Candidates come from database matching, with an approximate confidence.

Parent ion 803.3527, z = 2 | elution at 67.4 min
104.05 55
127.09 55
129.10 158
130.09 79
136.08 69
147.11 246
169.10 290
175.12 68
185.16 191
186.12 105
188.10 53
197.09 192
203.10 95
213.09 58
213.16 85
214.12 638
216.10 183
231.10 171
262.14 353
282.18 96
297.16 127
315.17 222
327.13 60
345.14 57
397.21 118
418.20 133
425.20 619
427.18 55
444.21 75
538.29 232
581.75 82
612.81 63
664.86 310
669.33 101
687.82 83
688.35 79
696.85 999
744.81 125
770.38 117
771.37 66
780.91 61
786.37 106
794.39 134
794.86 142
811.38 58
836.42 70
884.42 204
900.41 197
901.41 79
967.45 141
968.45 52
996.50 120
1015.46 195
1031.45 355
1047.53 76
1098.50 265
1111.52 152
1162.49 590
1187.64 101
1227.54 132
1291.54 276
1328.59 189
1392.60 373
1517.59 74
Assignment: VNTEMM[Oxidation]NTMIYDK
P(correct): 70%
Other candidates: VNTEM[Oxidation]MNTMIYDK 25%
Too few site-determining ions to place the modification firmly.
Precursor neutral mass: 1604.691 Da
Fragment matches under the best match: [(147.11, "y1"), (262.14, "y2"), (425.20, "y3"), (538.29, "y4"), (669.33, "y5"), (770.38, "y6"), (884.42, "y7"), (1031.45, "y8"), (1162.49, "y9"), (581.75, "y9++"), (1291.54, "y10"), (214.12, "b2"), (315.17, "b3"), (444.21, "b4"), (129.10, "y1-H2O"), (130.09, "y1-NH3"), (967.45, "y8-CH4SO"), (1098.50, "y9-CH4SO"), (1227.54, "y10-CH4SO"), (744.81, "y12-H2O++"), (197.09, "b2-NH3"), (297.16, "b3-H2O"), (427.18, "b4-NH3"), (186.12, "a2"), (188.10, "internal NT-CO"), (203.10, "internal TE-CO"), (213.09, "internal TE-H2O"), (216.10, "internal NT"), (231.10, "internal TE"), (327.13, "internal NTE-H2O"), (345.14, "internal NTE"), (104.05, "imm. M"), (136.08, "imm. Y")]

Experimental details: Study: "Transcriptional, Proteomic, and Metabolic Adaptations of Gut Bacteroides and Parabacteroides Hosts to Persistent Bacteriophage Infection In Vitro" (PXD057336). Digest: trypsin. Setup: Orbitrap Exploris 480, HCD.